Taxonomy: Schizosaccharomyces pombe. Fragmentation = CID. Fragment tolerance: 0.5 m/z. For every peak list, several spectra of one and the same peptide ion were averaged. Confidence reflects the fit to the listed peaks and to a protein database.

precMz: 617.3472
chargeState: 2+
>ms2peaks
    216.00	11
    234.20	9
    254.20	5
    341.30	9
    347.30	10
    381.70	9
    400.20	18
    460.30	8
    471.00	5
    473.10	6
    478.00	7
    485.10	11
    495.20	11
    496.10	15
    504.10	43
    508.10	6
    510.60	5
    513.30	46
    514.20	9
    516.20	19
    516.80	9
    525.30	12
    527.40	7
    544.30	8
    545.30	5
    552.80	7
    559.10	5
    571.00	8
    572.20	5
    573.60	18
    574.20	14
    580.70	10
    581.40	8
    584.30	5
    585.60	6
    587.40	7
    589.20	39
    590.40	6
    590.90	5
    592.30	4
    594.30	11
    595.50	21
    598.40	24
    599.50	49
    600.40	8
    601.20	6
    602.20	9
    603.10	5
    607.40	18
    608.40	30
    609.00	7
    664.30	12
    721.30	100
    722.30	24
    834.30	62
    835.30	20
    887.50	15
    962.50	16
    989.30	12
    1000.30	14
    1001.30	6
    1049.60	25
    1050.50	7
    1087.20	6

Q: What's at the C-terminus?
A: Lysine (K)

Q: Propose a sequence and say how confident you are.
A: LASQIATTLMGK 99%

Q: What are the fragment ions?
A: 721.30 -> y7; 834.30 -> y8; 513.30 -> b5; 608.40 -> precursor-H2O(2+); 1049.60 -> y10; 722.30 -> y7 iso1; 835.30 -> y8 iso1; 400.20 -> b4; 962.50 -> y9; 525.30 -> y10(2+); 495.20 -> b5-H2O; 514.20 -> b5 iso1; 1050.50 -> y10 iso1; 584.30 -> b6; 254.20 -> b3-H2O